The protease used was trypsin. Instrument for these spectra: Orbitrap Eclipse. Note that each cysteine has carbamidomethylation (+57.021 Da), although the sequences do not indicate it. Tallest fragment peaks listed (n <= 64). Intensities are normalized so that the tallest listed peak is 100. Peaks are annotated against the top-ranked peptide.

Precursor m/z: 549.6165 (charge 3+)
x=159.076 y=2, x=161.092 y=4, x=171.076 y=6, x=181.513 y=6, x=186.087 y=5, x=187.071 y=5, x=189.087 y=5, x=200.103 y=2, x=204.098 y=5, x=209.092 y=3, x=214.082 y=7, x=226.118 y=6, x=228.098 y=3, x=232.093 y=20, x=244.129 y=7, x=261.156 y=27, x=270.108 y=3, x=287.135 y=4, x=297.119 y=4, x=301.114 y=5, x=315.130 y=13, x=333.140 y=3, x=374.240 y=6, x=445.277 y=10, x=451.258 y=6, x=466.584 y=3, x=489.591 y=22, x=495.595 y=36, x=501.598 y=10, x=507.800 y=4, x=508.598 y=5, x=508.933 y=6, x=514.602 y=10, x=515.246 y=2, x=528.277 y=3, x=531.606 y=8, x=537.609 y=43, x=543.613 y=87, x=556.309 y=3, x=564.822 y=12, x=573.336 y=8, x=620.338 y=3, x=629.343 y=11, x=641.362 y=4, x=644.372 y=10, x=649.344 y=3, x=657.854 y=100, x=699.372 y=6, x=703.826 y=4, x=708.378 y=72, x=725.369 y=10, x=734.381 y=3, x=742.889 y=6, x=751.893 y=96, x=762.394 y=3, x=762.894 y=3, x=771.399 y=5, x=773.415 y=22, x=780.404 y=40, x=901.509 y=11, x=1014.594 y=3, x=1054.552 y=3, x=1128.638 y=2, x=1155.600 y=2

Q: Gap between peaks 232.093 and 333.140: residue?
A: Between the peaks lies a gap of 101.047, matching threonine (T), for which the residue mass is 101.048.

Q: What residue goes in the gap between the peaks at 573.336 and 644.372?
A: Here the gap is 71.036, a match for alanine (A) with its residue mass of 71.037.

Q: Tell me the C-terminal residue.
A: K, lysine.

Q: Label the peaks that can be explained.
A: y2+ +NK = 261.16 | y3+ +I = 374.24 | y4+ +A = 445.28 | y5+ +Q = 573.34 | y6+ +A = 644.37 | y7+ +E = 773.42 | y8+ +K = 901.51 | y8++ = 451.26 | y9+ +L = 1014.59 | y9++ = 507.80 | y10+ +N = 1128.64 | y10++ = 564.82 | y11++ +E = 629.34 | y12++ +G = 657.85 | y13++ +T = 708.38 | y14++ +S = 751.89 | y14+++ = 501.60 | y15++ +G = 780.40 | b3+ +SGS = 232.09 | b4+ +T = 333.14 | y2-NH3+ = 244.13 | y5-NH3+ = 556.31 | y11-H2O++ = 620.34 | y12-NH3++ = 649.34 | y13-H2O++ = 699.37 | y14-H2O++ = 742.89 | y15-H2O++ = 771.40 | b3-H2O+ = 214.08 | b4-H2O+ = 315.13 | a3+ = 204.10 | precursor-H2O+++ = 543.61 | internal TG = 159.08 | internal ST-CO = 161.09 | internal ST-H2O = 171.08 | internal GE = 187.07 | internal ST = 189.09 | internal AQ = 200.10 | internal GEN = 301.11

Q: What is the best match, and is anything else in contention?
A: SGSTGENLKEAQAINK (confident, 99%)